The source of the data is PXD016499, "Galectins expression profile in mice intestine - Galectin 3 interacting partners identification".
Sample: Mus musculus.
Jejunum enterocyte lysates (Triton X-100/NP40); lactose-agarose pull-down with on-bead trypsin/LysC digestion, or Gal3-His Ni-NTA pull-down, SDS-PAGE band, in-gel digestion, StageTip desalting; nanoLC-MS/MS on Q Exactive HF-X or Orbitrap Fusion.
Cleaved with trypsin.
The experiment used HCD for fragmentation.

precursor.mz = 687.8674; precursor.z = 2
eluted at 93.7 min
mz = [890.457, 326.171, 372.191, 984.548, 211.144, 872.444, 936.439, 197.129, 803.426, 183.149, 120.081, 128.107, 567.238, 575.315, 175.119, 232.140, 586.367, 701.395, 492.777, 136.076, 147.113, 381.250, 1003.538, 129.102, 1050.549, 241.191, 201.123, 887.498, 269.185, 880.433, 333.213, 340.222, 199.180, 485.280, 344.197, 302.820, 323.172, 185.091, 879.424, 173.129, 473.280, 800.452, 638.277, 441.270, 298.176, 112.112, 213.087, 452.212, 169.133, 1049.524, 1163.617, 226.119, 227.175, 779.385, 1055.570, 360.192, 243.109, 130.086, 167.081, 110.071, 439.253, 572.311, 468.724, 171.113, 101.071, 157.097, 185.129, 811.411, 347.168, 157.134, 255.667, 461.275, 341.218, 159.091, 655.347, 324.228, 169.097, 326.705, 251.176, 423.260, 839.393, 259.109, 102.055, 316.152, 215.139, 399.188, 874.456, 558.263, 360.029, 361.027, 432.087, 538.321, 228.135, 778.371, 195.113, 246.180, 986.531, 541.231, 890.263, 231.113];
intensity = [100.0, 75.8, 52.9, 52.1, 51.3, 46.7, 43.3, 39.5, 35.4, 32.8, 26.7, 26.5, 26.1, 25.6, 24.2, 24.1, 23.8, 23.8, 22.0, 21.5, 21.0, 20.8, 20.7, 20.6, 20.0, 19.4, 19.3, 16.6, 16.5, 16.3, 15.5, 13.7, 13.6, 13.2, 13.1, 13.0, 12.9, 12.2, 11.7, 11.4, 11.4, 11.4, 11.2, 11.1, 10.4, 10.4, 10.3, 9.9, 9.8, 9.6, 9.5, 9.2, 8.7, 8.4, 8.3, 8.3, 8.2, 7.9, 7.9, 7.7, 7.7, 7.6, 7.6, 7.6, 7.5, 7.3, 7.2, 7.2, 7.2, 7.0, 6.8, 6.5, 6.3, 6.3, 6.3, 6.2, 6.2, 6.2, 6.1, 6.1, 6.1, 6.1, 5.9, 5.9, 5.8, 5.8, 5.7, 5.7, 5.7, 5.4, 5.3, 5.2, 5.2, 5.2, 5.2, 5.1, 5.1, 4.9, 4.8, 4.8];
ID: (-17.03)-QFLLSDINQSVK
Reliability: 0.99
Chemical formula: C62H99N15O20
Mass error: +0.8 ppm
Explained intensity: 29%
Backbone bonds with an ion: 9 of 11
Protein: Phenylalanine--tRNA ligase, mitochondrial (Fars2, Q99M01)
Organism: Mus musculus
Residues the ladder does not order: Q1-F2, D6-I7
Fragment annotation:
ion	m/z
immonium Q	101.071
immonium F	120.081
y1-H2O	129.102
y1-NH3	130.086
y1	147.113
a2	231.113
y2	246.180
b2	259.109
internal LSD	316.152
y3	333.213
a3	344.197
b3	372.191
y4	461.275
b4	485.280
b5	572.311
y5	575.315
y7	803.426
y8-H2O	872.444
y8	890.457
y9-NH3	986.531
y9	1003.538